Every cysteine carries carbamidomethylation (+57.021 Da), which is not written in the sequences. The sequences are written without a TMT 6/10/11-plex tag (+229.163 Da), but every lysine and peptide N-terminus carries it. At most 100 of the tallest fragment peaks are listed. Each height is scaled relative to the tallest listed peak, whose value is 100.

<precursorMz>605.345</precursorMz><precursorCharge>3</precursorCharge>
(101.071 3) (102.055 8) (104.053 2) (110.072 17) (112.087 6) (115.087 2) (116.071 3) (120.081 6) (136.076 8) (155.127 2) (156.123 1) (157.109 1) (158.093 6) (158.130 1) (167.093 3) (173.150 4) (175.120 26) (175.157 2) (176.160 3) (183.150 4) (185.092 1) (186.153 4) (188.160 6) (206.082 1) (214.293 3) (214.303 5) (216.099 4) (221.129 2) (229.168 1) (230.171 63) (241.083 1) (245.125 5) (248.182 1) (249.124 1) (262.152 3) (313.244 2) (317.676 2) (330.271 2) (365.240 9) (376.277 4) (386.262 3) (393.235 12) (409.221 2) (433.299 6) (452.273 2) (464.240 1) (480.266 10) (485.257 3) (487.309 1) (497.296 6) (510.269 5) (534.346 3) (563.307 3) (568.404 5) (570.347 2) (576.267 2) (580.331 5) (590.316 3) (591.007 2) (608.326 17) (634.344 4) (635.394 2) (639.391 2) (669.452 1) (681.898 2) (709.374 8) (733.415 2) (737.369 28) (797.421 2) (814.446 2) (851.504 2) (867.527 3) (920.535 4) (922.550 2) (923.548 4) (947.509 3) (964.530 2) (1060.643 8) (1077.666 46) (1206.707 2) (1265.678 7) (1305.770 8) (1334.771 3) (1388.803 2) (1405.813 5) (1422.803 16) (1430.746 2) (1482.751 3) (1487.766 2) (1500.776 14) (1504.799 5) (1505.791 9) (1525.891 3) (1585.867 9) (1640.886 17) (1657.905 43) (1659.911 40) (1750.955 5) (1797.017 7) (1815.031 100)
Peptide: YSQEPIKTFSR [secure, 99%]
Modifications: only the fixed ones
Chemical formula: C77[13C]8H134N18[15N]2O23
Intensity explained: 42%
Cleavages seen: 9 of 10
From protein: U3 small nucleolar RNA-associated protein 15 homolog (UTP15, Q8TED0)
Location: 68-78
Organism: Homo sapiens
Measured neutral mass: 1813.013 Da
Fragment matches: y1 at 175.120; y2 at 262.152; y3 at 409.221; y4 at 510.269; y5 at 867.527; y7 at 1077.666; y8 at 1206.707; y9 at 1334.771; b1 at 393.235; b2 at 480.266; b3 at 608.326; b4 at 737.369; b6 at 947.509; b8 at 1405.813; y1-H2O at 157.109; y1-NH3 at 158.093; y2-NH3 at 245.125; y7-NH3 at 1060.643; b3-H2O at 590.316; a1 at 365.240; a2 at 452.273; a3 at 580.331; a4 at 709.374; int PIK at 568.404; int PIKT at 669.452; Imm-Q at 101.071; Imm-E at 102.055; Imm-R-NH3 at 112.087; Imm-F at 120.081; Imm-Y at 136.076; tag ion at 230.171

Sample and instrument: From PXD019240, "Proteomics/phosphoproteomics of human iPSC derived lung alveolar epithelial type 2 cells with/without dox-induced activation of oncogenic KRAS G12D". Sample species: Homo sapiens. enzyme=trypsin. Data acquired on Q Exactive HF-X. Note that fragments of known charge are reported as if singly charged.